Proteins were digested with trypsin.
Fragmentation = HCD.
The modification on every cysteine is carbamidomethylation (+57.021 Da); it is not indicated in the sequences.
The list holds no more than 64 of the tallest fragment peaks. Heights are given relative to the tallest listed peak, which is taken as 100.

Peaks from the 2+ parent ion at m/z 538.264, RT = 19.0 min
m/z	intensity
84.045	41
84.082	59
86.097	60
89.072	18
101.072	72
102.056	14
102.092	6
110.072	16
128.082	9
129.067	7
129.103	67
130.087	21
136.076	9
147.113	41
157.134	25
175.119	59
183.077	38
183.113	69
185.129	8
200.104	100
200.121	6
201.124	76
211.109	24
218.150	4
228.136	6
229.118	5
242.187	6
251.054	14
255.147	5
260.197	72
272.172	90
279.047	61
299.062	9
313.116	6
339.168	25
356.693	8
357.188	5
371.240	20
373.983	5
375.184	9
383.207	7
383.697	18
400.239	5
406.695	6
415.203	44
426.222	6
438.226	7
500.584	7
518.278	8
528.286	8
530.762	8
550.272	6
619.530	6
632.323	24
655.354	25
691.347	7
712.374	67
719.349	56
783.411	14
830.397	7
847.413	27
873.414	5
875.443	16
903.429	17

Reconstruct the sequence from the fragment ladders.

Precursor record: m/z 538.264 | charge 2+ | neutral mass 1074.513 Da.

The y series is read from the C-terminus and starts from water plus a proton (19.018):
y1 175.119: +156.101 = R
y2 272.172: +97.053 = P
y3 371.240: +99.068 = V
y4 518.278: +147.038 = M(+15.99)
y5 632.323: +114.045 = N
y6 719.349: +87.026 = S
y7 847.413: +128.064 = Q
Last y -> MH+ (whole peptide): 228.11 = a gap that fits D + L/I, or E + V, or M + P (order open)

The steps fix <228.11>QSNM[+15.9949]VPR, where a mass stands for residues that they leave open.

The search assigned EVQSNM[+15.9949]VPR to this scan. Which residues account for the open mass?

EV weighs 228.111, for the gap of 228.11.
The whole peptide comes to 1074.513 Da, against 1074.513 measured.

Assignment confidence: very high, 99%
Explained peaks: 84.045 is imm(E-18) | 101.072 is imm(Q) | 102.056 is a1 | 175.119 is y1 | 201.124 is a2 | 211.109 is b2-18 | 229.118 is b2 | 255.147 is y2-17 | 272.172 is y2 | 339.168 is b3-18 | 371.240 is y3 | 415.203 is y7-18(2+) | 518.278 is y4 | 632.323 is y5 | 655.354 is y6-64 | 719.349 is y6 | 783.411 is y7-64 | 830.397 is y7-17 | 847.413 is y7